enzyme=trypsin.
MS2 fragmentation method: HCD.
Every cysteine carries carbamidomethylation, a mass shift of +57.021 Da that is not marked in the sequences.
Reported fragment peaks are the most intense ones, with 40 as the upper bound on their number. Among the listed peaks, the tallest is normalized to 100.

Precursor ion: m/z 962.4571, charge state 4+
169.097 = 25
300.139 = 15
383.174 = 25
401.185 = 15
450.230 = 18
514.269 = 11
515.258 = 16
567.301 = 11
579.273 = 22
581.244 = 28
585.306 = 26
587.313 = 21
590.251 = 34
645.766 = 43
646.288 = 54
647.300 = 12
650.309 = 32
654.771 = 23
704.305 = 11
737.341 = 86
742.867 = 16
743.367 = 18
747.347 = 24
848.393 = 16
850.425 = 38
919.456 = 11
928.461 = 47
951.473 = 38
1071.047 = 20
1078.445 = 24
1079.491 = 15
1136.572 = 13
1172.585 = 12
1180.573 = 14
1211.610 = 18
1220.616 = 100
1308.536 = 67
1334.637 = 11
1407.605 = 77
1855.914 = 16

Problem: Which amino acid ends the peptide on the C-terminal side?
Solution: That is arginine (R).

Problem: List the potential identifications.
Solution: RADTAMTTDDTEVPAMTLAPGHAALETQTLSAETSSR
Reliability: secure
Other contenders: none

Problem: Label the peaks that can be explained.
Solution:
169.10	PA internal
300.14	PAM internal
401.19	PAMT internal
450.23	y4+
514.27	PAMTL internal
515.26	b5+
579.27	y5+
581.24	b11-H2O++
585.31	PAMTLA internal
590.25	b11++
645.77	b12-H2O++
650.31	y6+
654.77	b12++
704.31	b13++
737.34	y7+
747.35	b7+
848.39	b8+
850.43	y8+
919.46	y18-H2O++
928.46	y18++
951.47	y9+
1071.05	y21++
1078.45	b10+
1136.57	y22++
1180.57	y11+
1211.61	y24-H2O++
1220.62	y24++
1308.54	b12+
1407.61	b13+
1855.91	y18+

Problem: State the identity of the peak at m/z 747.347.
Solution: m/z 747.347 = b7+; the first 7 residues (RADTAMT), charge 1+.

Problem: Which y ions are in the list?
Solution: y4, y5, y6, y7, y8, y9, y11, y18, y21, y22 and y24.